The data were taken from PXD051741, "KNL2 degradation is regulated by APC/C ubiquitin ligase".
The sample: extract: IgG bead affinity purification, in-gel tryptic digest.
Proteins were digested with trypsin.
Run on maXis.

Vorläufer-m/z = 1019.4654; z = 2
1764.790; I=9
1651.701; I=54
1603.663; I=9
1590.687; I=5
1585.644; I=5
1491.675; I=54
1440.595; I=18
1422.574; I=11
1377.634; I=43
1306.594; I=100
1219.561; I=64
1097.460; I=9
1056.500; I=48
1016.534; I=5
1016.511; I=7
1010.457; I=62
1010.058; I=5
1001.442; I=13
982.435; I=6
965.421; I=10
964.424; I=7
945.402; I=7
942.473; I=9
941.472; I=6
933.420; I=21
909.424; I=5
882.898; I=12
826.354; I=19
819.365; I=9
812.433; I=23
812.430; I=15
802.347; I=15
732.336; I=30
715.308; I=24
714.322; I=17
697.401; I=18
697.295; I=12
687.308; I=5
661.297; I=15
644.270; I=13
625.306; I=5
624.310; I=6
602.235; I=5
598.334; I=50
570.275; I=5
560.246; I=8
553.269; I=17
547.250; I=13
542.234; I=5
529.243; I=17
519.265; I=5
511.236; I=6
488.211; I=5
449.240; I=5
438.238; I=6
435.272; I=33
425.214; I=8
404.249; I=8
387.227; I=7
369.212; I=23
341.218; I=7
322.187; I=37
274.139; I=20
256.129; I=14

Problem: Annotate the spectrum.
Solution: 256.129 = b3-18, 274.139 = b3, 322.187 = y2, 369.212 = b4-18, 387.227 = b4, 435.272 = y3, 529.243 = b5-18, 547.250 = b5, 598.334 = y4, 644.270 = b6-17, 661.297 = b6, 697.401 = y5, 714.322 = b7-18, 715.308 = b7-17, 732.336 = b7, 802.347 = b8-17, 812.430 = y6, 819.365 = b8, 826.354 = y13^2+, 882.898 = y14^2+, 933.420 = y15^2+, 941.472 = y7, 964.424 = b9-18, 982.435 = b9, 1010.457 = parent-18^2+, 1056.500 = y8, 1097.460 = b10, 1219.561 = y9, 1306.594 = y10, 1377.634 = y11, 1422.574 = b13-18, 1440.595 = b13, 1491.675 = y12, 1585.644 = b14-18, 1603.663 = b14, 1651.701 = y13, 1764.790 = y14

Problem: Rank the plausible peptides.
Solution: TATLC(cam)NASYDEDVYIFR, 99%

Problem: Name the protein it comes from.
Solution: 110 kDa U5 small nuclear ribonucleoprotein component CLO (CLO, Q9LNC5), residues 576 to 592; number of other genes with the same peptide: 9.

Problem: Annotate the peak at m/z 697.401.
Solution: Ion y5 is the peak at m/z 697.401: the last 5 residues (VYIFR), charge 1+.

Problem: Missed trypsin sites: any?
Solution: None.